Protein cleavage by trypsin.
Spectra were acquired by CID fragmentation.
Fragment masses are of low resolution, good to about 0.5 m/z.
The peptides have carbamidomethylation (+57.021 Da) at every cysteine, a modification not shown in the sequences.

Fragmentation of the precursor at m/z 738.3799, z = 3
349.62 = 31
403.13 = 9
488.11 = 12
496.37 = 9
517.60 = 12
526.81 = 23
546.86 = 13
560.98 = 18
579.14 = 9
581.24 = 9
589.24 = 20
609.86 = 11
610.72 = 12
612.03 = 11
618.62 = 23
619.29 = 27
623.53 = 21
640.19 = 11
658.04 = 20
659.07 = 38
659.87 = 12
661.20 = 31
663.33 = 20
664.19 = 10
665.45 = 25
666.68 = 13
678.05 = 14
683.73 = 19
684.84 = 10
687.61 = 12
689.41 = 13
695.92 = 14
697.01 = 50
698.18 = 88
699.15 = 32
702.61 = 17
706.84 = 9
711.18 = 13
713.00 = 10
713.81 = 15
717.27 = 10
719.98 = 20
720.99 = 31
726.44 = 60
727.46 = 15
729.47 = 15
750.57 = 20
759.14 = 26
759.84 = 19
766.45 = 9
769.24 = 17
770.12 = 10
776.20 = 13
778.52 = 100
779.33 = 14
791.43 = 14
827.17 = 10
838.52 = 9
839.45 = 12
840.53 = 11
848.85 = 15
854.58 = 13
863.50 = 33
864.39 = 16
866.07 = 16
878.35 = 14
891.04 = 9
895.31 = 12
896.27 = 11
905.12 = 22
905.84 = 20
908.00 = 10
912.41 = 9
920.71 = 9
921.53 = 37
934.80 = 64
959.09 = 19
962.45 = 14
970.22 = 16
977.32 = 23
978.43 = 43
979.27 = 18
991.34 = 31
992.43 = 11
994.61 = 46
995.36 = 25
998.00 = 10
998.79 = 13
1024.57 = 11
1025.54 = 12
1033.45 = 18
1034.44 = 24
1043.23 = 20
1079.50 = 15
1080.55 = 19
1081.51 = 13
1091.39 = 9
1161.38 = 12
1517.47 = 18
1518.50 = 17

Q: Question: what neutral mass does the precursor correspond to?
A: Result 2212.118 Da; calc: (m/z − 1.00728) × 3.

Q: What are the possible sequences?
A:
1. GAEDDGIYRPSPAGTPLELVR (prob. 99%)

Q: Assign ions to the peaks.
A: b_5 = 488.11, y_10 2+ = 526.81, b_11 2+ = 581.24, b_7-H2O = 640.19, b_13 2+ = 665.45, y_13 2+ = 697.01, y_6 = 726.44, y_6 isotope = 727.46, y_14 2+ = 778.52, y_16 2+ = 863.50, b_9 = 977.32, y_18 2+ = 978.43, y_19 2+ = 1043.23, b_11 = 1161.38

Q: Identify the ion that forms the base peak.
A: The peak at m/z 778.52 is y_14 2+: the last 14 residues (YRPSPAGTPLELVR), charge 2+.

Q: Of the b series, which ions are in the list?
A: b5, b9, b11 and b13.

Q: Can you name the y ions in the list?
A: y6, y10, y13, y14, y16, y18 and y19.

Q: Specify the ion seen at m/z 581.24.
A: The signal at m/z 581.24 corresponds to b_11 2+, namely the first 11 residues (GAEDDGIYRPS), charge 2+.